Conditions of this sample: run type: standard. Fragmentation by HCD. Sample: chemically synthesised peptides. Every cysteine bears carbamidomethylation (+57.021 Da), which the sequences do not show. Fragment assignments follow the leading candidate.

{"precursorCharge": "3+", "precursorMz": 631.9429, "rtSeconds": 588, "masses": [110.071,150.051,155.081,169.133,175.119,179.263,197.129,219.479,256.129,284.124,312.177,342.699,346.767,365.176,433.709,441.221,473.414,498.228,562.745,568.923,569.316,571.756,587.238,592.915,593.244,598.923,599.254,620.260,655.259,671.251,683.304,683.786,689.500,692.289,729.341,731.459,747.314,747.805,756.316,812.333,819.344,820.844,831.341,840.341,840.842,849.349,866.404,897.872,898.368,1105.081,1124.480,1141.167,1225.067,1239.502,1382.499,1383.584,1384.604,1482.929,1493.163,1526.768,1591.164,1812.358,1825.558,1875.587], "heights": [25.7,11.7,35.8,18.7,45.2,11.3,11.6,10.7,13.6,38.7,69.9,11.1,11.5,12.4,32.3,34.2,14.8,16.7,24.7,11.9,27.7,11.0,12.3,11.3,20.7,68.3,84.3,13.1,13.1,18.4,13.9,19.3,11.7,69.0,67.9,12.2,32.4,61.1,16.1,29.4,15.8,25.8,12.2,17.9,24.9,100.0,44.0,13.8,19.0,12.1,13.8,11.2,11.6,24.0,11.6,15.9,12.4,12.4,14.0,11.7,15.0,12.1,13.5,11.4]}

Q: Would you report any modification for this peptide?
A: No modifications to list.

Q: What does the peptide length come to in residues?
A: The peptide is 16 residues long.

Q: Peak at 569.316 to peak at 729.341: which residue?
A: The gap equals 160.025 and corresponds to cysteine (C) with carbamidomethylation, which has a residue mass of 160.031.

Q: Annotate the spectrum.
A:
m/z 849.349: y14^2
m/z 599.254: y15^3+i
m/z 312.177: y2
m/z 692.289: y11^2
m/z 598.923: y15^3
m/z 729.341: y5
m/z 747.805: y12-NH3^2
m/z 175.119: y1
m/z 866.404: y6
m/z 284.124: internal PGE
m/z 155.081: internal PG
m/z 441.221: y3
m/z 747.314: y12-H2O^2
m/z 433.709: y6^2
m/z 812.333: y13-NH3^2
m/z 569.316: y4
m/z 820.844: y13^2
m/z 110.071: immonium H
m/z 840.842: y14-NH3^2
m/z 562.745: y8^2
m/z 1239.502: y9
m/z 683.786: y11-NH3^2
m/z 898.368: y15^2+i
m/z 169.133: a2
m/z 840.341: y14-H2O^2
m/z 498.228: y7^2
m/z 756.316: y12^2
m/z 1383.584: y11
m/z 897.872: y15^2
m/z 1124.480: y8
m/z 655.259: y10-NH3^2
m/z 620.260: y9^2
m/z 365.176: y5^2
m/z 197.129: b2

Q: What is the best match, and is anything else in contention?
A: VPGEQGSDEEHCKEHR (secure, 99%)